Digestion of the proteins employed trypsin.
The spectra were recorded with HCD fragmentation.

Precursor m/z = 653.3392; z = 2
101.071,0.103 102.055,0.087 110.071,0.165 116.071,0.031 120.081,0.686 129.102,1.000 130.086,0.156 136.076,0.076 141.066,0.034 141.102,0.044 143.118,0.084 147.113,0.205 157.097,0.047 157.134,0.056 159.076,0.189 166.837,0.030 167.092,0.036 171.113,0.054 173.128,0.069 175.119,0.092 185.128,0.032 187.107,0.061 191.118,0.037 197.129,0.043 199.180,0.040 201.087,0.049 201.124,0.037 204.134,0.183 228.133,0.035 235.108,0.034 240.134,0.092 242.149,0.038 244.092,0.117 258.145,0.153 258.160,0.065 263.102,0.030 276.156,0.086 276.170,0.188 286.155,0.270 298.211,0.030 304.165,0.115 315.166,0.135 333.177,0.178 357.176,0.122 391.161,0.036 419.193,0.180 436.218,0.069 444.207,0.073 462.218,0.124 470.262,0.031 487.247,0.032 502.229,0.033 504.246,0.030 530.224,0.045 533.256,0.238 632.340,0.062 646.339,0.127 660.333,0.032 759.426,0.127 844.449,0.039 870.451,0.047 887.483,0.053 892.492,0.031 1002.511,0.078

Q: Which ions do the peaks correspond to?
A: 147.113: y1 +K | 646.339: y5 | 759.426: y6 +I | 660.333: b5 | 844.449: b7 +LA | 487.247: b8 2+ +E | 129.102: y1-H2O | 130.086: y1-NH3 | 315.166: y5-NH3 2+ | 530.224: b4-NH3 | 391.161: a3 | 298.211: internal ILA | 102.055: immonium E | 120.081: immonium F

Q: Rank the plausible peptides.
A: [Acetyl]-NFDKILAEWK
Confidence in the match: highly likely
Other possibilities: none

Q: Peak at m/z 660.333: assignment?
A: The peak at m/z 660.333 belongs to b5, i.e. the first 5 residues (NFDKI), charge 1+.

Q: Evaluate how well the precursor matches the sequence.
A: Calc. m/z 653.3455, error -9.7 ppm.

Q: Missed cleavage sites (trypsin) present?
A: The number of missed sites is 1: after K4.

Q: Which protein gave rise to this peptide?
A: Myosin-2 (MYH2, Q9UKX2), residues 1454 to 1463; the same sequence is also encoded elsewhere (other genes: 3).